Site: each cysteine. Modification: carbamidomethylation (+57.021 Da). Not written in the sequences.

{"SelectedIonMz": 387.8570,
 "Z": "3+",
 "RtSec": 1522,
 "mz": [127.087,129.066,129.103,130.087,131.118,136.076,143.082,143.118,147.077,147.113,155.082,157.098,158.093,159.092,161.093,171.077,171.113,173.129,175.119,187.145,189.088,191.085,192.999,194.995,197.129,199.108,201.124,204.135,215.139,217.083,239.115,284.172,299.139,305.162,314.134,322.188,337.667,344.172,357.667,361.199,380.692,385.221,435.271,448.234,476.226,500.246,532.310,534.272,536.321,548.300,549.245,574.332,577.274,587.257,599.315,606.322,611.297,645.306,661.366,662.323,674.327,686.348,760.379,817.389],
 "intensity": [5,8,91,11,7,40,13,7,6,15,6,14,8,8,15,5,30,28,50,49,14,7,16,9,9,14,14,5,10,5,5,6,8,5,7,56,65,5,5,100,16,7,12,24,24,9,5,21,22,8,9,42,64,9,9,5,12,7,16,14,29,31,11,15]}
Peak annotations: {"a2": 129.10, "y1-NH3": 130.09, "y1": 147.11, "b2": 157.10, "y2": 284.17, "y3": 385.22, "y4": 500.25, "y5": 599.32, "b7": 662.32, "y6": 686.35, "y7": 817.39}
Best candidate: GVTSMSVDTHK (prob. 99%)
Modified residues: none
Mass error: -0.3 ppm
Backbone bonds with an ion: 8 of 10
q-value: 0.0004
Protein's organism: Chlamydomonas reinhardtii
Stretches of unproven order: G1-V2, T3-S4

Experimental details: The sample was taken from Chlamydomonas reinhardtii. The study examines how the LHC-like protein LHL4, induced by UV-B and blue light photoreceptor signalling in Chlamydomonas reinhardtii, protects photosystem II under light stress. Crosslinking mass spectrometry was applied to LHL4-containing blue native gel bands from thylakoids to map its interaction with monomeric photosystem II core complexes. Mildly lysed cells crosslinked with DMTMM, thylakoids purified and separated by BN-PAGE; LHL4 bands excised, re-crosslinked, in-gel digested; 180 min LC gradient, Orbitrap Exploris 480, stepped HCD, charge 3-8. For digestion, trypsin was used. Spectrometer: Orbitrap Exploris 480.